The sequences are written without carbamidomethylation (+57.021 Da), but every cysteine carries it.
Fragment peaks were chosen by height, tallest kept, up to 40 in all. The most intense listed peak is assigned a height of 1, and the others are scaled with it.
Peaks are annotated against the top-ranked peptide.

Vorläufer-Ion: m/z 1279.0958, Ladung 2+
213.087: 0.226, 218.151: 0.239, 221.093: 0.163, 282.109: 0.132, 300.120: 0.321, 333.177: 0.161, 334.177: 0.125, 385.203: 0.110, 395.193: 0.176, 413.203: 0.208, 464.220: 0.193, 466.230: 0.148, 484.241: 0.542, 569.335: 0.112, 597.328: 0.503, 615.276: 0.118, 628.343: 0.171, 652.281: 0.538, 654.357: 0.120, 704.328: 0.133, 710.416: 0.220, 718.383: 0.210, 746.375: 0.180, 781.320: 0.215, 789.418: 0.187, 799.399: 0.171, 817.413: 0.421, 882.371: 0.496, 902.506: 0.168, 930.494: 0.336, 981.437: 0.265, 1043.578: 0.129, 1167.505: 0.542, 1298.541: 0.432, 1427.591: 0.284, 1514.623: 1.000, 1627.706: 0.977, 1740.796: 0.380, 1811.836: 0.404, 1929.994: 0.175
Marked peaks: [(218.151, "y2"), (333.177, "y3"), (464.220, "y4"), (652.281, "y6"), (781.320, "y7"), (882.371, "y8"), (981.437, "y9"), (1167.505, "y11"), (1298.541, "y12"), (1427.591, "y13"), (1514.623, "y14"), (1627.706, "y15"), (1740.796, "y16"), (1811.836, "y17"), (221.093, "b2"), (334.177, "b3"), (746.375, "b7"), (817.413, "b8"), (930.494, "b9"), (1043.578, "b10"), (615.276, "b6-H2O"), (799.399, "b8-H2O"), (718.383, "a7"), (789.418, "a8"), (902.506, "a9"), (213.087, "int PD"), (282.109, "int PDS-H2O"), (300.120, "int PDS"), (413.203, "int LPDS"), (484.241, "int PDSLA"), (597.328, "int PDSLAI")]
Call: YGLPDSLAILSEMGEVTEGMMDAK 0.99
Modifications: none; Share of listed intensity explained: 88%; Backbone bonds with an ion: 16 of 23; Measured neutral mass: 2556.177 Da; Order taken from the database: Y1-G2, P4-L7, G14-E15, G19-M20, A23-K24

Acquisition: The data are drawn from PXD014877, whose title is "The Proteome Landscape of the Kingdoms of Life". Sample details: organism: Gallus gallus; fraction: high-pH fraction 7. Proteolysis: trypsin. The measurements used Q Exactive as the mass spectrometer and HCD for fragmentation.